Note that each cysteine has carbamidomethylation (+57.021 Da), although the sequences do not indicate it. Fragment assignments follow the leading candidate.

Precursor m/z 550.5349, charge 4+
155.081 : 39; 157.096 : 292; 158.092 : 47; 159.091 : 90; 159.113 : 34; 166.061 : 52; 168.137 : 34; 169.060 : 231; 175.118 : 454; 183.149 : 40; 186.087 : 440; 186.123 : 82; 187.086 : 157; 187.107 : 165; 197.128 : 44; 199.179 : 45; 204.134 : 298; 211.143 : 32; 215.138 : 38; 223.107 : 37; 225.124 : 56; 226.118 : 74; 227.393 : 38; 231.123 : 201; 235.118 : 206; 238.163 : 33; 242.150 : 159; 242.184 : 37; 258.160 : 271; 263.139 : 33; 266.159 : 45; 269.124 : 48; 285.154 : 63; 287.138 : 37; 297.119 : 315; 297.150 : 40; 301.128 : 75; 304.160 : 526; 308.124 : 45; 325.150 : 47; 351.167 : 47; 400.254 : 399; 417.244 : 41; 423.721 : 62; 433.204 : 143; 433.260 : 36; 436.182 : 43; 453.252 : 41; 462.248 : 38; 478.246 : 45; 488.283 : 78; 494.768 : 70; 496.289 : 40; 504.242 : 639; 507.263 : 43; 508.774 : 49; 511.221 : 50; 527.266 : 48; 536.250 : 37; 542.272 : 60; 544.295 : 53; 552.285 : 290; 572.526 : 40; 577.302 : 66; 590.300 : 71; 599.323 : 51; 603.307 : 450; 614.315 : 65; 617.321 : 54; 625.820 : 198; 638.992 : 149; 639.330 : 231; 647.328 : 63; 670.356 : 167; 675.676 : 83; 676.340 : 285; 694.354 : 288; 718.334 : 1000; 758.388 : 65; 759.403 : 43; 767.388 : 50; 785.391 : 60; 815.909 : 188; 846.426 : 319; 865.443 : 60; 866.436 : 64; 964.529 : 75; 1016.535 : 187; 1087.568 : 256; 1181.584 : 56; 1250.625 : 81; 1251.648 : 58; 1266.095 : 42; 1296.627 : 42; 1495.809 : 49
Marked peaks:
y1: 175.118
y2: 304.160
y3: 433.204
y4: 504.242
y5: 603.307
y6: 718.334
y7: 846.426
y7++: 423.721
y9: 1016.535
y9++: 508.774
y10: 1087.568
y10++: 544.295
y11: 1250.625
y11++: 625.820
y12++: 694.354
y13++: 758.388
y14++: 815.909
y15++: 865.443
y15+++: 577.302
y17+++: 638.992
b1: 157.096
b2: 285.154
b18+++: 675.676
y1-NH3: 158.092
y2-NH3: 287.138
y11-NH3++: 617.321
b3-NH3: 325.150
b5-NH3: 552.285
internal-QG: 186.087
internal-AGL: 242.150
internal-LK: 242.184
internal-KH: 266.159
internal-HY: 301.128
y17+++ isotope: 639.330
Plausible peptides:
  (carb)-LQGQVDKHYAGLKDVAEER | 99%
Modifications: carbamylation on the N-terminus
Intensity explained: 58%
Bonds covered: 16 of 18
Protein's organism: Homo sapiens
Neutral mass: 2198.110 Da
Stretches of unproven order: G3-Q4, G11-L12

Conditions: This sample is of Homo sapiens origin. Recorded for this sample: material: lung tissue; clinical group: adjacent non-tumor lung; method: label-free LC-MS/MS, Q Exactive, basic reversed-phase fractionation; fraction: bRPLC fraction 02. Digestion protease: trypsin. These are HCD spectra.